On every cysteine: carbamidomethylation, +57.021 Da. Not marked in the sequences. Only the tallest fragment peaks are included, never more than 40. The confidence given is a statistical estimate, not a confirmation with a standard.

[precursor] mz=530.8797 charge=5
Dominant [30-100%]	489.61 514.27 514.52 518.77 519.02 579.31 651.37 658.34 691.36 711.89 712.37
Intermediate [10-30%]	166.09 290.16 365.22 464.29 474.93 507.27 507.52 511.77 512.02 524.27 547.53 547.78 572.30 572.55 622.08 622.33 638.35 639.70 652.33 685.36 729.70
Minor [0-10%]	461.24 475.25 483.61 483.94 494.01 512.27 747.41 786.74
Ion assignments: 166.09 [y1], 290.16 [y5^2], 365.22 [y3], 464.29 [y4], 579.31 [y5], 658.34 [b18^3], 691.36 [b19^3], 729.70 [b20^3]
Putative peptide: KAEEDALRAELKPVYGDSVDVAKF
Chance of being right: 0.60
Other possibilities: anything else (prob. 0.40)
Observed mass: 2649.362 Da

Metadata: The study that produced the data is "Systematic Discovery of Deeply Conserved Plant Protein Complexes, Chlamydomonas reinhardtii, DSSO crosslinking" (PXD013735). Sample from Chlamydomonas reinhardtii. Sample details: run type: fraction series; strain: UTEX 90; material: whole-cell native extract; treatment: DSSO crosslinking (0.5 mM, 1 hour); extract: size exclusion chromatography fraction of native extract; fraction: SEC fraction 6. Enzyme: chymotrypsin. Mass spectrometer Orbitrap Fusion Lumos, fragmentation CID.